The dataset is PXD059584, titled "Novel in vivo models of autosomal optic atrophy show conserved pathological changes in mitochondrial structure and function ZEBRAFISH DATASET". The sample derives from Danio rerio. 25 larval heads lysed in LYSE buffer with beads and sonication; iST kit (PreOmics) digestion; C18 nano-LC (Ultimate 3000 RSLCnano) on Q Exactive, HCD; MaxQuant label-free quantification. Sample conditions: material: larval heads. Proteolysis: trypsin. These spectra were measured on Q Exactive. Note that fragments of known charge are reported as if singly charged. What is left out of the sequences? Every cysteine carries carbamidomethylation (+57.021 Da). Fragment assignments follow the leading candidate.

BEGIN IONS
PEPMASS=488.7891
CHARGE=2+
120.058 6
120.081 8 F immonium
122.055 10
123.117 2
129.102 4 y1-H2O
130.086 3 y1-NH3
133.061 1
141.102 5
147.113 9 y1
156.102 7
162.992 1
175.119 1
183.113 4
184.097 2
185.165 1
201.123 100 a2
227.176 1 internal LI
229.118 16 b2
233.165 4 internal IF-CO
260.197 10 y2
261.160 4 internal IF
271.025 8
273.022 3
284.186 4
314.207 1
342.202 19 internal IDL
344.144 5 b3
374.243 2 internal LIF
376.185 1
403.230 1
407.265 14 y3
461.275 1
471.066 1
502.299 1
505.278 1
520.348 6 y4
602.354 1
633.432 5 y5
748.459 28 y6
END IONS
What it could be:
* DIDLIFLK: 0.70
* DLDLIFLK: 0.25
The sequence fits with Ile and with Leu.
Measured neutral mass: 975.564 Da